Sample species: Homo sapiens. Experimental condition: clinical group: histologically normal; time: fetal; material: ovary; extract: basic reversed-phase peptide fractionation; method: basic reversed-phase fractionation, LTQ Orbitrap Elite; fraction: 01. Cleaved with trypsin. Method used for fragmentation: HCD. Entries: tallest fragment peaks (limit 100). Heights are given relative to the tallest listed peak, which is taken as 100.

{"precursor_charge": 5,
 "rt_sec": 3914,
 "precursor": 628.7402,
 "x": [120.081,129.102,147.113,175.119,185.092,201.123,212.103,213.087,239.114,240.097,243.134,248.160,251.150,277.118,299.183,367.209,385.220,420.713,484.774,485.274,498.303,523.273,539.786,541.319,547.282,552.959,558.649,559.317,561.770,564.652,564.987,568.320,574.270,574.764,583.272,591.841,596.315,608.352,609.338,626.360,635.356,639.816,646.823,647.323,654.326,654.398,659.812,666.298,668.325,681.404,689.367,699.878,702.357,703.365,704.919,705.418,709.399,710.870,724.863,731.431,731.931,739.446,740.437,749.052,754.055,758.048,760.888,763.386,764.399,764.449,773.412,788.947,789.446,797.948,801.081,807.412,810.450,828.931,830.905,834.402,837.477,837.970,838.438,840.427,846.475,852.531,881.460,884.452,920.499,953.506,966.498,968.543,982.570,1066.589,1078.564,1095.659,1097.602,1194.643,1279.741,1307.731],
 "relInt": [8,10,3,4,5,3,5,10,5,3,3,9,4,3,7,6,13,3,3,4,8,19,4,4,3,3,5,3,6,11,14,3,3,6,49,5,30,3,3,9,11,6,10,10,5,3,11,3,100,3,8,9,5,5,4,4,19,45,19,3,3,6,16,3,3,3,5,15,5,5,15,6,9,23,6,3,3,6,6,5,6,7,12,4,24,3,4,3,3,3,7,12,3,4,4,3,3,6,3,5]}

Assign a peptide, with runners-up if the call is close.
[+43.0058]-FGRFDREVDIGIPDATGRLEILQIHTK
How sure: 0.99

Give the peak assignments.
* 147.113 = y1
* 248.160 = y2
* 385.220 = y3
* 498.303 = y4
* 626.360 = y5
* 739.446 = y6
* 852.531 = y7
* 654.398 = y11^2+
* 704.919 = y12^2+
* 740.437 = y13^2+
* 797.948 = y14^2+
* 846.475 = y15^2+
* 564.652 = y15^3+
* 666.298 = b5
* 583.272 = b9^2+
* 639.816 = b10^2+
* 668.325 = b11^2+
* 724.863 = b12^2+
* 830.905 = b14^2+
* 763.386 = b20^3+
* 801.081 = b21^3+
* 881.460 = b23^3+
* 129.102 = y1-18
* 367.209 = y3-18
* 608.352 = y5-18
* 609.338 = y5-17
* 731.431 = y13-18^2+
* 788.947 = y14-18^2+
* 837.477 = y15-18^2+
* 837.970 = y15-17^2+
* 574.270 = b9-18^2+
* 574.764 = b9-17^2+
* 659.812 = b11-17^2+
* 185.092 = int. PD-28
* 213.087 = int. PD
* 239.114 = int. HT
* 243.134 = int. LE
* 251.150 = int. IH
* 120.081 = imm(F)
* 564.987 = y15^3+ isotope
* 705.418 = y12^2+ isotope
* 731.931 = y13-18^2+ isotope
* 789.446 = y14-18^2+ isotope

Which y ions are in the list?
y1, y2, y3, y4, y5, y6, y7, y11, y12, y13, y14 and y15.

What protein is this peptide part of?
Transitional endoplasmic reticulum ATPase (VCP, P55072), residues 360 to 386.

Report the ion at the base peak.
You are looking at b11^2+ at m/z 668.325, which corresponds to the first 11 residues (FGRFDREVDIG), charge 2+.

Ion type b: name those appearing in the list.
b5, b9, b10, b11, b12, b14, b20, b21 and b23.